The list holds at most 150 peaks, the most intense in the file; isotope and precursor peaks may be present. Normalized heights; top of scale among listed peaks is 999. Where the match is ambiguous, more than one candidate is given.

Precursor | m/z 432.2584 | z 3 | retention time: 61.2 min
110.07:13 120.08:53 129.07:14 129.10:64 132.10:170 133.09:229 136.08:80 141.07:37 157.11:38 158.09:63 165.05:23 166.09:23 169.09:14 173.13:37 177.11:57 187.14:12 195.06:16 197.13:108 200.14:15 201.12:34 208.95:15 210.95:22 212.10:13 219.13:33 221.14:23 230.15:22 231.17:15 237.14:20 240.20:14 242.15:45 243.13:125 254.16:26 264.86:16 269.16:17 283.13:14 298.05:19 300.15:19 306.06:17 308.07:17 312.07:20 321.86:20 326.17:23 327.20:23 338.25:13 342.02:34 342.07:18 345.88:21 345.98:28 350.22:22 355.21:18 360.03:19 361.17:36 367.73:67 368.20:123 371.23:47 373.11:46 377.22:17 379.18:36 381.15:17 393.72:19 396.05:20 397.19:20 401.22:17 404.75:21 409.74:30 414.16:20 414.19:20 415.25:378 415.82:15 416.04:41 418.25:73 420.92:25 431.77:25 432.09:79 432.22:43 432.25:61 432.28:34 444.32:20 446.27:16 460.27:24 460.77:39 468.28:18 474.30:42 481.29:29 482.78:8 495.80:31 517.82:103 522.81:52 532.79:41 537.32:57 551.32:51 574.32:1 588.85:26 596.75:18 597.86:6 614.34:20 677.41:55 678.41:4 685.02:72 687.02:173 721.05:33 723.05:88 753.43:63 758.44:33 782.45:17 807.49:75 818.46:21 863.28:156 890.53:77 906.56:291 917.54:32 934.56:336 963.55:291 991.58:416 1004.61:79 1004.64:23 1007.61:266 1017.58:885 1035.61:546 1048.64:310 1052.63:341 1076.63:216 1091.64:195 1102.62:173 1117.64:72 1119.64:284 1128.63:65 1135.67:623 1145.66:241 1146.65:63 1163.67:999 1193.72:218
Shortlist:
  RPNLPRTVTQL 0.99
Chemical formula: C56H99N19O16
Calculated mass: 1293.7517 Da
Precursor mass error: +1.3 ppm
Intensity explained: 36%
Backbone bonds with an ion: 8 of 10
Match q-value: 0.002
Taxon: Homo sapiens
Neutral mass: 1293.753 Da
Fragment matches: b10 = 1163.67, a10 = 1135.67, b9 = 1035.61, b8 = 934.56, a8 = 906.56, a9 = 1007.61, b10-H2O = 1145.66, y1 = 132.10, y2-NH3 = 243.13, b3 = 368.20, b7^2 = 418.25, b6^2 = 367.73, b10-H2O isotope = 1146.65, y2-H2O = 242.15, b8-NH3 = 917.54, b7-NH3^2 = 409.74, b4 = 481.29, b2 = 254.16, b7-NH3 = 818.46, b2-NH3 = 237.14, int PRT = 355.21

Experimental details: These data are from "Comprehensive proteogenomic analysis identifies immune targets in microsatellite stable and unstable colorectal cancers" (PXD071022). Sample origin: Homo sapiens. Conditions of this sample: material: primary tumor tissue (colon); clinical group: colorectal adenocarcinoma; extract: HLA class I peptides (W6/32 immunoprecipitation). The peptides were analyzed without enzymatic digestion. Data were collected on Orbitrap Ascend.